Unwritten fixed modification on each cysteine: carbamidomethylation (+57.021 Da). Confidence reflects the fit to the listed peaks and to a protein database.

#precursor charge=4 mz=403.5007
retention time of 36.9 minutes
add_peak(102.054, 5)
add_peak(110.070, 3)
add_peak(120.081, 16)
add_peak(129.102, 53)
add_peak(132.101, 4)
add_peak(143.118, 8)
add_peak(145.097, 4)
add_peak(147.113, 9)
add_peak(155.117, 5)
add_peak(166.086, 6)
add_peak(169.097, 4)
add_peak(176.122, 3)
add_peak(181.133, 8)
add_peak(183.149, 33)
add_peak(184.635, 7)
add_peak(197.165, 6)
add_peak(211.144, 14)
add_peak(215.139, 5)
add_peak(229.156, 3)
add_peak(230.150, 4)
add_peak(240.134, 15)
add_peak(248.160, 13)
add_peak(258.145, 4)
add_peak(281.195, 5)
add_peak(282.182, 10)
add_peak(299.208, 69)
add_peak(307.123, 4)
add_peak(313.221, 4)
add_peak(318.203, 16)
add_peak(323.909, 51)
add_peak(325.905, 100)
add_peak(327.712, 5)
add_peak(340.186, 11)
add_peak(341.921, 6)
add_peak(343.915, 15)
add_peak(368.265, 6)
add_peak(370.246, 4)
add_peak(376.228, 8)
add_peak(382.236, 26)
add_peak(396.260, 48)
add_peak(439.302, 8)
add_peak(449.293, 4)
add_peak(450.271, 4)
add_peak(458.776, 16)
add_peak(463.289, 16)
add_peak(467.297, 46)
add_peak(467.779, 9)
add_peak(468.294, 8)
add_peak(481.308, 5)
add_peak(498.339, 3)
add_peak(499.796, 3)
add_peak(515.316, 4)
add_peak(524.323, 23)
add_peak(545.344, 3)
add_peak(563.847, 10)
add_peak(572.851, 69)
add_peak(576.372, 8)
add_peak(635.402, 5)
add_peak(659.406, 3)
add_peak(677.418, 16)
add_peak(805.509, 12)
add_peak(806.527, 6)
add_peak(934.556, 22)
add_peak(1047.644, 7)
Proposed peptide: KGLPAPIEKTISKTK
Reliability: very high
Elemental formula: C73H131N19O21
Calculated mass: 1609.9767 Da
Intensity explained: 61%
Backbone bonds with an ion: 11 of 14
Taxon: Homo sapiens
Neutral mass: 1609.974 Da
Matched peaks:
- 572.851: y10^2
- 299.208: b3
- 129.102: y1-H2O
- 396.260: b4
- 467.297: b5
- 183.149: int LP-CO
- 382.236: y10^3
- 524.323: y9^2
- 677.418: y6
- 463.289: y4
- 240.134: int EK-H2O
- 211.144: int LP
- 248.160: y2
- 805.509: y7
- 340.186: int PIE
- 563.847: y10-H2O^2
- 282.182: b3-NH3
- 467.779: y8^2
- 147.113: y1
- 439.302: a5
- 576.372: y5
- 1047.644: y9
- 368.265: a4
- 102.054: E immonium
- 215.139: int TI
- 281.195: b3-H2O
- 169.097: b2-NH3
- 230.150: y2-H2O
- 515.316: y9-H2O^2
- 258.145: int EK
- 450.271: b5-NH3
- 659.406: y6-H2O

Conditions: Derived from Homo sapiens. Precursors were fragmented using HCD.